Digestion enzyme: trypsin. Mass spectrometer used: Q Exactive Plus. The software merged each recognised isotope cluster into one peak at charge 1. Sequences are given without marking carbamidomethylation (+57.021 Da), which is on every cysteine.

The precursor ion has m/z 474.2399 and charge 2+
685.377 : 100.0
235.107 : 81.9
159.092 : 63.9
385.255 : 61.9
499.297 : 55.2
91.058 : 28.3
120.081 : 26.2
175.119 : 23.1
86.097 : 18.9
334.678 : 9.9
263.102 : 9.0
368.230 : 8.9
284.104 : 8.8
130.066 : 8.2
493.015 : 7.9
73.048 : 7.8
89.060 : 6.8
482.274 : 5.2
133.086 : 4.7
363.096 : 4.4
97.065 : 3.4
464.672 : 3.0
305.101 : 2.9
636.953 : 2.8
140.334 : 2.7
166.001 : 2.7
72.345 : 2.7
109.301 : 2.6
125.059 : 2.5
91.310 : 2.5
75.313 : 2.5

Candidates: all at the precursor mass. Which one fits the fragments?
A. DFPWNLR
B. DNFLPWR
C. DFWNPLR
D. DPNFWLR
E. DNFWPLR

Option C. Matching the b and y ions to the spectrum gives 3 for A, 1 for B, 5 for C, 1 for D and 2 for E.

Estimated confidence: firm
Fragment annotation: 86.097: imm L/I | 120.081: imm F | 159.092: imm W | 175.119: y_1 | 235.107: a_2 | 263.102: b_2 | 334.678: y_5-NH3++ | 368.230: y_3-NH3 | 385.255: y_3 | 482.274: y_4-NH3 | 499.297: y_4 | 685.377: y_5